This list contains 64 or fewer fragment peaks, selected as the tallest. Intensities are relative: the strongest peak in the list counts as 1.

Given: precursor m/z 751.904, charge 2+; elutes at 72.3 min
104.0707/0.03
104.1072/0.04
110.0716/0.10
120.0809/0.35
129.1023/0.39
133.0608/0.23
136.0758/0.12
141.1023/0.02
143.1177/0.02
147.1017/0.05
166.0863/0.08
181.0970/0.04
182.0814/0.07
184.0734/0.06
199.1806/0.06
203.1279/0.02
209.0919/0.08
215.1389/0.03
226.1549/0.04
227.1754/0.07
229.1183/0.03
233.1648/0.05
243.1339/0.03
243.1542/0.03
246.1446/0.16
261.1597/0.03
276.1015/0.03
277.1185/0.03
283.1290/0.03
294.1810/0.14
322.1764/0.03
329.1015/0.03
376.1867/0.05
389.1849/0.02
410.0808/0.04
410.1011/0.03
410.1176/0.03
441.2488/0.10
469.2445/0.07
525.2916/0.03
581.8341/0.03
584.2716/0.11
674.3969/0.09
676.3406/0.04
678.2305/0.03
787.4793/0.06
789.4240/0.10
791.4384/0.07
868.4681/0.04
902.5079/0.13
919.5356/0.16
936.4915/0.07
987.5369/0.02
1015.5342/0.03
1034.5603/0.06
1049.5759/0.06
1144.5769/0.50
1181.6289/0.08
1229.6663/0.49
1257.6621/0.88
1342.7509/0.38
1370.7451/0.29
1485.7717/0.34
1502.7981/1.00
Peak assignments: 133.0608 [y1 +N]; 246.1446 [y2 +I]; 791.4384 [y6]; 919.5356 [y7 +K]; 1034.5603 [y8 +D]; 1181.6289 [y9 +F]; 209.0919 [b2 +[-17.0265]-QP]; 322.1764 [b3 +L]; 469.2445 [b4 +F]; 584.2716 [b5 +D]; 868.4681 [b7 +KR]; 1015.5342 [b8 +F]; 1144.5769 [b9 +E]; 1257.6621 [b10 +I]; 1370.7451 [b11 +I]; 229.1183 [y2-NH3]; 902.5079 [y7-NH3]; 181.0970 [a2]; 294.1810 [a3]; 441.2488 [a4]; 987.5369 [a8]; 1229.6663 [a10]; 1342.7509 [a11]; 1502.7981 [p]; 199.1806 [II-CO internal]; 215.1389 [EI-CO internal]; 227.1754 [II internal]; 233.1648 [LF-CO internal]; 243.1339 [EI internal]; 261.1597 [LF internal]; 277.1185 [FE internal]; 376.1867 [LFD internal]; 120.0809 [immonium F]
Best hit: [-17.0265]-QPLFDKRFEIIN
ID confidence: 99%
Mods: cyclisation to pyroglutamate on the N-terminus
Molecular formula: C71H107N17O19
Backbone bonds with an ion: 10 of 11
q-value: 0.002
Protein's organism: Homo sapiens
Neutral mass: 1501.793 Da

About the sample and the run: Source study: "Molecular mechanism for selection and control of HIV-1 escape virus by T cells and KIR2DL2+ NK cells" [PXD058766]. The study's record names Homo sapiens and Human immunodeficiency virus 1. Sample conditions: strain: CD4.221-C*12:02; material: B lymphoblastoid cells; treatment: HIV-1 NL4-3 PolV472A infection; genotype: virus Pol V472A mutant; time: 3 days post infection; extract: HLA class I peptides (W6/32 immunoprecipitation); fraction: even fraction pool. The analysis was done without digesting the sample with a protease. Instrument used: Q Exactive HF.